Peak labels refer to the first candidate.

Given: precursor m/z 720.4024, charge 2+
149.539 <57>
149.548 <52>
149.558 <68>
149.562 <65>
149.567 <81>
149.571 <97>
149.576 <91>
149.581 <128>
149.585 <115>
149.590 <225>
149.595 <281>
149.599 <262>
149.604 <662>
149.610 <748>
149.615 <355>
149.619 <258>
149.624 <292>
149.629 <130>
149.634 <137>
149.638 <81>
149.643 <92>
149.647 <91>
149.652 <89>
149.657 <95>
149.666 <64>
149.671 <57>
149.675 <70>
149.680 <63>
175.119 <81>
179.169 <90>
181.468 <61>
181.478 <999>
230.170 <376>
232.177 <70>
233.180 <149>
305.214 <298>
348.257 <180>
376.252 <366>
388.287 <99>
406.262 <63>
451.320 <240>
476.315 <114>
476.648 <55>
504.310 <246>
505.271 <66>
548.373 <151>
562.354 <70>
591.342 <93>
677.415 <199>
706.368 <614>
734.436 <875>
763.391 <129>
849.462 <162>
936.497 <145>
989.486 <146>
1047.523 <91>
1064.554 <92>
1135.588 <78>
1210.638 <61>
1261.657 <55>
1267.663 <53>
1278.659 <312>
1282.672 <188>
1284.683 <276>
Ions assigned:
451.320 y1
677.415 y3
734.436 y4
849.462 y5
936.497 y6
1064.554 y7
376.252 b1
504.310 b2
591.342 b3
706.368 b4
763.391 b5
989.486 b7
562.354 y2-H2O
1047.523 y7-NH3
348.257 a1
476.315 a2
305.214 whole tag
Matches:
1. (+304.21)-AQSN(+0.98)GPEK(+304.21): 0.99
Mods: a TMTpro tag on the N-terminus, deamidation on N4 and a TMTpro tag on K8; Molecular formula: C49[13C]14H104N12[15N]4O21; Calculated monoisotopic mass: 1438.7913 Da; Precursor mass error: -0.7 ppm; Share of listed intensity explained: 33%; Bond coverage: 6 of 7; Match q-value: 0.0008; Neutral mass: 1438.790 Da

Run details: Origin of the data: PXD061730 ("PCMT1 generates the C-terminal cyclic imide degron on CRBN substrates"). The study covers Homo sapiens and Mus musculus. Recorded for this sample: run type: fraction series; material: hippocampus; tmt channels: wild type and Crbn knockout mice (4 each); fraction: 10. The proteins underwent trypsin digestion. Which instrument and fragmentation? Orbitrap Eclipse and HCD.